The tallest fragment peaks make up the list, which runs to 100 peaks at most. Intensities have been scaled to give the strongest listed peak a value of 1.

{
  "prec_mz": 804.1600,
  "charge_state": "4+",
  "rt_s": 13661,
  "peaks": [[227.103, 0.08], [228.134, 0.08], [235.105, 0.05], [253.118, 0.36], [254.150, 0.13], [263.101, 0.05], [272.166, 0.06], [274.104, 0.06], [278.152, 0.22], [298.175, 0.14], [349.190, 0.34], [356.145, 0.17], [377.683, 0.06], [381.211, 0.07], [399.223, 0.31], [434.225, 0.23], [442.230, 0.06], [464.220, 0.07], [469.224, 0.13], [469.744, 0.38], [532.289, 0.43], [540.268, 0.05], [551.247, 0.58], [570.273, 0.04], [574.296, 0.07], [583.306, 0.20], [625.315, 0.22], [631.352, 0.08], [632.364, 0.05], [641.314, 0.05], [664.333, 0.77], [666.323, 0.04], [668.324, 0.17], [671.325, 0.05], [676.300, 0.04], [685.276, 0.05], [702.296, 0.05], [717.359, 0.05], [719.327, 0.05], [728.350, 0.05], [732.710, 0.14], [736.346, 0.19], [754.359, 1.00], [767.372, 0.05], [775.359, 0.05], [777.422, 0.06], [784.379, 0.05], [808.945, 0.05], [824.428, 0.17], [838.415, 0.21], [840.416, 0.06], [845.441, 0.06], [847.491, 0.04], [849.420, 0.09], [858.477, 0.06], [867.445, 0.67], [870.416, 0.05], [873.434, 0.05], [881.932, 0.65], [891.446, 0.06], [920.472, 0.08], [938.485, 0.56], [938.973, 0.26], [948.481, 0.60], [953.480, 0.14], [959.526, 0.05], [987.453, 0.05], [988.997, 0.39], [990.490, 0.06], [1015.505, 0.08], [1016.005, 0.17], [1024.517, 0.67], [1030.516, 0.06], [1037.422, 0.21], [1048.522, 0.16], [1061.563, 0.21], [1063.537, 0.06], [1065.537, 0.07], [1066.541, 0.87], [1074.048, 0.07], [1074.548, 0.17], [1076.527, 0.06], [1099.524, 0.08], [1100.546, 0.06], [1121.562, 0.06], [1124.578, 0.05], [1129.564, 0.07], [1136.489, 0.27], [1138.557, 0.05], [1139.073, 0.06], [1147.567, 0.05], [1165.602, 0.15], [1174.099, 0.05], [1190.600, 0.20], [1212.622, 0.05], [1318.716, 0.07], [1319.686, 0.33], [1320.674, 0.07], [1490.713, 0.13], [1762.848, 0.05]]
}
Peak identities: 227.103 internal PE, 228.134 internal QV, 274.104 internal SDA, 278.152 y2, 298.175 b3, 349.190 y3, 356.145 internal PEE, 381.211 b4-H2O, 399.223 b4, 442.230 internal EIAQ, 464.220 y4, 469.224 internal PEEI, 540.268 internal PEEIA, 551.247 y5, 625.315 b6, 664.333 y6, 668.324 internal PEEIAQ, 717.359 y13++, 736.346 b7-H2O, 754.359 b7, 777.422 y7, 838.415 y16++, 849.420 b8-H2O, 867.445 b8, 873.434 y8-H2O, 881.932 y17++, 891.446 y8, 920.472 b9-H2O, 938.485 b9, 948.481 y9, 988.997 y19++, 1015.505 y20-H2O++, 1016.005 y20-NH3++, 1024.517 y20++, 1048.522 b10-H2O, 1061.563 y10, 1065.537 y21-NH3++, 1066.541 b10, 1074.048 y21++, 1074.548 y21++ M+1, 1076.527 b21++, 1124.578 b22-NH3++, 1129.564 y22-NH3++, 1165.602 b11, 1190.600 y11, 1318.716 y12, 1319.686 b13-H2O, 1320.674 b13-NH3, 1762.848 y17
Ranking: {"PVTTPEEIAQVATISANGDKEIGNIISDAMK at M+1": "90%"}
PTMs: none | Molecular formula: C137H230N36O50S | Matched intensity: 70% | Cleavages seen: 23 of 30 | Source protein: 60 kDa heat shock protein, mitochondrial (HSPD1, P10809) | Residues: 161-191 | Species: Homo sapiens | Neutral mass: 3212.611 Da (M+1 peak) | Stretches of unproven order: P1-T3, P5-E6, T13-I14, A16-G18, M30-K31

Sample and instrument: The sample comes from Homo sapiens. Sample conditions: strain: OVISE; material: cultured cells; genotype: ARID1A mutant with tet-inducible wild-type ARID1A; treatment: vehicle (DMSO); time: 96 h; medium: RPMI 1640 with 10% fetal calf serum. Digest: trypsin. MS/MS fragmentation: HCD.